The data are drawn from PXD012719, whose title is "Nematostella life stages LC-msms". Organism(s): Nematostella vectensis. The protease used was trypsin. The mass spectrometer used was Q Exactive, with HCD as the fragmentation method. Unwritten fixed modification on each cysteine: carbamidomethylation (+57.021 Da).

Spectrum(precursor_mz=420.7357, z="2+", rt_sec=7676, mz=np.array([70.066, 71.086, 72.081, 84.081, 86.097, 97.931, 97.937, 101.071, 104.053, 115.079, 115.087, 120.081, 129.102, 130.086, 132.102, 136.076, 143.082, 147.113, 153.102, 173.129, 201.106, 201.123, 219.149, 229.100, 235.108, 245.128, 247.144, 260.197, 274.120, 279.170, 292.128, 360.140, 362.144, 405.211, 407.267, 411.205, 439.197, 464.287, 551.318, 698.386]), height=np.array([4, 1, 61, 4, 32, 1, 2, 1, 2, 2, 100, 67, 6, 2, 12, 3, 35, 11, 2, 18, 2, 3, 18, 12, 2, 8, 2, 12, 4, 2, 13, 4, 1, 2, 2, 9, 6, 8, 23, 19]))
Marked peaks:
- y_1 +K, 147.113
- y_2 +I, 260.197
- y_3 +F, 407.267
- y_4 +G, 464.287
- y_5 +S, 551.318
- y_6 +F, 698.386
- b_2 +AA, 143.082
- y_1-H2O, 129.102
- y_1-NH3, 130.086
- a_2, 115.087
- int. FS, 235.108
- int. FSG-H2O, 274.120
- int. FSG, 292.128
- int. SGFI, 405.211
- int. FSGF, 439.197
- immonium K-NH3, 84.081
- immonium L/I, 86.097
- immonium F, 120.081
Hits:
1) AAFSGFIK, probability 0.99
PTMs: none
Formula: C41H61N9O10
Precursor mass error: +3.2 ppm
From protein: Cullin family profile domain-containing protein (NEMVEDRAFT_v1g171734, A7SKY8)
Protein positions: 156-163
Species: Nematostella vectensis
Measured neutral mass: 839.457 Da
Specificity: one end was not made by the enzyme
Residues whose order the peaks leave open: none